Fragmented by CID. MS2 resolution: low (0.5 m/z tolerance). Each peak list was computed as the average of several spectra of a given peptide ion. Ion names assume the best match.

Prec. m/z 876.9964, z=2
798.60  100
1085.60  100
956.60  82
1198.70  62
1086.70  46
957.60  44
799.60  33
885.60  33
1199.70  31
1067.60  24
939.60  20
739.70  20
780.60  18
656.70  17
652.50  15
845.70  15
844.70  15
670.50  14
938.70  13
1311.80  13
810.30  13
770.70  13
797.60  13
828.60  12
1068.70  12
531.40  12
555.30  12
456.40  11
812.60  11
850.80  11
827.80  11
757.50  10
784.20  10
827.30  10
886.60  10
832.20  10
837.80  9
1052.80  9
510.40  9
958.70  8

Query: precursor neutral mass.
Neutral mass: 1751.978 Da; formula: (m/z − 1.00728) × 2.

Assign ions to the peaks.
531.40: y4; 798.60: y7; 885.60: y8; 956.60: y9; 1085.60: y10; 1198.70: y11; 1311.80: y12; 656.70: y12++; 770.70: y14++; 827.80: y15++; 555.30: b5; 797.60: b7; 939.60: y9-NH3; 1067.60: y10-H2O; 780.60: y7-H2O or b7-NH3; 799.60: y7 isotope; 886.60: y8 isotope; 957.60: y9 isotope; 1068.70: y10-H2O isotope; 1086.70: y10 isotope; 1199.70: y11 isotope

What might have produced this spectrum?
VNLDLIEASPAVRLDK [99%]

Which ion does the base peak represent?
The peak at m/z 798.60 is the ion y7, which here means the last 7 residues (PAVRLDK), charge 1+.